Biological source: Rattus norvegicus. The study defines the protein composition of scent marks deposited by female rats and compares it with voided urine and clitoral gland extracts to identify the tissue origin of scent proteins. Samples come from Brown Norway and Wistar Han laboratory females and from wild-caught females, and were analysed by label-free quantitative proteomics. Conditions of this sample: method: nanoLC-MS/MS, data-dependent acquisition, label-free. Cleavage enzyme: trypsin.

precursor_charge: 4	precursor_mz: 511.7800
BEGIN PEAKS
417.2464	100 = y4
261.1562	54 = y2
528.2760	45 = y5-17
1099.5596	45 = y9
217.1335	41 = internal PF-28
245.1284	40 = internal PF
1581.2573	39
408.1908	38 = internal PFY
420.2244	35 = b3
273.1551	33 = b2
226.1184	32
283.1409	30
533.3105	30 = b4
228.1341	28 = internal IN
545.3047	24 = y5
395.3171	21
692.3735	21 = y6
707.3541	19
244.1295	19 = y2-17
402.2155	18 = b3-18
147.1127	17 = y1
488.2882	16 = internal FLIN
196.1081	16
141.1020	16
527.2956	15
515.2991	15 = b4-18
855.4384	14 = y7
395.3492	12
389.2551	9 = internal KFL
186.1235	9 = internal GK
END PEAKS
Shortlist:
1. [Carbamidomethyl]-SKFLINGKPFYFQGVNK (prob. 0.65)
2. SK[Carbamidomethyl]FLINGKPFYFQGVNK (prob. 0.05)
Same sequence; the site is what is uncertain.